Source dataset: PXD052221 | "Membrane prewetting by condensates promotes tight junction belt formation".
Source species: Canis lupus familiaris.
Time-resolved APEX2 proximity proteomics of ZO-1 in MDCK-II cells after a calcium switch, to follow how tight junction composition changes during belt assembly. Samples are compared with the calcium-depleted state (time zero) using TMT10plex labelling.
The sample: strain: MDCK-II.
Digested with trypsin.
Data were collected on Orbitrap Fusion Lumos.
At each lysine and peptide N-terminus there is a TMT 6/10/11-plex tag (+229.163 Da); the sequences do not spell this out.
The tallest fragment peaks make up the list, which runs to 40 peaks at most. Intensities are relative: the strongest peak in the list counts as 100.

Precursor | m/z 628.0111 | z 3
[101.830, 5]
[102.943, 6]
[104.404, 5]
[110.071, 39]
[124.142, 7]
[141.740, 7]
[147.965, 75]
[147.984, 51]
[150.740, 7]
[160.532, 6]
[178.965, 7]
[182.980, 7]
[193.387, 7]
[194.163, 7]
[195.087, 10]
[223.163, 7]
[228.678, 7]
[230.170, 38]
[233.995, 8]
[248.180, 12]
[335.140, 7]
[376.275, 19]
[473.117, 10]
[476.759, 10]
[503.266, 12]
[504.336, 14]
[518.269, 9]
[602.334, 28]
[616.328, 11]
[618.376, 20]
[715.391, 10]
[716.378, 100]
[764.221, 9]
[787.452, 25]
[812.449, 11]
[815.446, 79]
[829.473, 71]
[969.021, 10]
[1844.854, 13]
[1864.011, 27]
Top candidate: GESVNVHTPNNQK
Probability: 99%
Other candidates: none
Modified residues: only the fixed ones | Theoretical neutral mass: 1881.0110 Da | Mass error: +0.2 ppm | Explained intensity: 59% | Bond coverage: 9 of 12 | Protein: Serine/threonine-protein kinase VRK2 (VRK2, A0A8C0PAT1) | Location: 327-339 | Organism: Canis lupus | Order not shown by the fragments: G1-S3, P9-N10
Fragment ions: 110.071 -> H immonium; 230.170 -> whole tag; 376.275 -> y1; 476.759 -> b7++; 503.266 -> b3; 504.336 -> y2; 602.334 -> b4; 618.376 -> y3; 715.391 -> y4-NH3; 716.378 -> b5; 787.452 -> a6; 812.449 -> y5-NH3; 815.446 -> b6; 829.473 -> y5